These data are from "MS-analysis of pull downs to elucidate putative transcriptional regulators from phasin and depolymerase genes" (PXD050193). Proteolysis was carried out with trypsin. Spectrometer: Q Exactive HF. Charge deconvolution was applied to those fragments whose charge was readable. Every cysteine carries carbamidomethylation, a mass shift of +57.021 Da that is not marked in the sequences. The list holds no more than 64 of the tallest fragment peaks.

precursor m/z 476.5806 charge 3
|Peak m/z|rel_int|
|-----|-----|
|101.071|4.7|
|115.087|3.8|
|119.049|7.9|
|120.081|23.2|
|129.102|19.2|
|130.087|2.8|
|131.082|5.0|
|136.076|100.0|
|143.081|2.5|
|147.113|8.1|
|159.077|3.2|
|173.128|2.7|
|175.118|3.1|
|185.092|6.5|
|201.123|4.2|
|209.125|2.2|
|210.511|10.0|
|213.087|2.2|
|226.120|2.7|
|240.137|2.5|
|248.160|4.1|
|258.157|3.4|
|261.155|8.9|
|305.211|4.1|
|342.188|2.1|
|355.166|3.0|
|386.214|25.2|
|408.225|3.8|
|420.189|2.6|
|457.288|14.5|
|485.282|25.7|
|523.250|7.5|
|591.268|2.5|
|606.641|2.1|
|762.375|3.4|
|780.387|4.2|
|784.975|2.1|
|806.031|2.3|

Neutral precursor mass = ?
1426.720 Da, where the mass equals 3 times (m/z − 1.00728).

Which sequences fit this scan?
RTQVYGTVDFNK - secure

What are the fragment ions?
101.07	imm(Q)
120.08	imm(F)
129.10	y1-H2O
130.09	y1-NH3
131.08	y2++
136.08	imm(Y)
147.11	y1
159.08	GT internal
173.13	TV-CO internal
201.12	TV internal
258.16	b2
261.16	y2
386.21	b3
408.23	y3
457.29	a4
485.28	b4
523.25	y4
762.38	y7-H2O
780.39	y7